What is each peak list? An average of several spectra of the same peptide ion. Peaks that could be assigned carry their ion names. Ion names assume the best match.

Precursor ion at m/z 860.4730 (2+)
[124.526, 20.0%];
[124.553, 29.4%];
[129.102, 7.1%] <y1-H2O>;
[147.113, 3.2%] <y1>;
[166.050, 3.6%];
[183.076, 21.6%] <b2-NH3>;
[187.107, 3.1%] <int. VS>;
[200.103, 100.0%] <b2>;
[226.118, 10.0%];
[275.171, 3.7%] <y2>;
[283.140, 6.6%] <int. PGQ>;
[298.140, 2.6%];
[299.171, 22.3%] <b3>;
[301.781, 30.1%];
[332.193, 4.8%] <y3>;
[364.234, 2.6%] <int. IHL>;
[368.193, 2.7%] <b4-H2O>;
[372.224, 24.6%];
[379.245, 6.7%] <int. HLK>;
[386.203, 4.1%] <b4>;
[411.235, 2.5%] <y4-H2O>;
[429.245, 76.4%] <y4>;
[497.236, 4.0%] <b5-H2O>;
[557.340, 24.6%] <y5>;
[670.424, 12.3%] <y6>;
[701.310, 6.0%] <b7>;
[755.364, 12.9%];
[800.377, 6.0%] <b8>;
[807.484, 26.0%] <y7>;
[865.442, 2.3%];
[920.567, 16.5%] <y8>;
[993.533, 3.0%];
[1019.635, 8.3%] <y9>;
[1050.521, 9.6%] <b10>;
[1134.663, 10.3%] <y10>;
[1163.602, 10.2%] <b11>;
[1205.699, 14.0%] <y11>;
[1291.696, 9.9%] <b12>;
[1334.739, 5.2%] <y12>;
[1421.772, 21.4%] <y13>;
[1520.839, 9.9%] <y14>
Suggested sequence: AQVSEADVIHLKPGQK (99%)
Backbone bonds with an ion: 14 of 15
Organism: Escherichia coli
Residues the ladder does not order: A1-Q2

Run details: This sample is of Escherichia coli origin. Acquired with HCD fragmentation.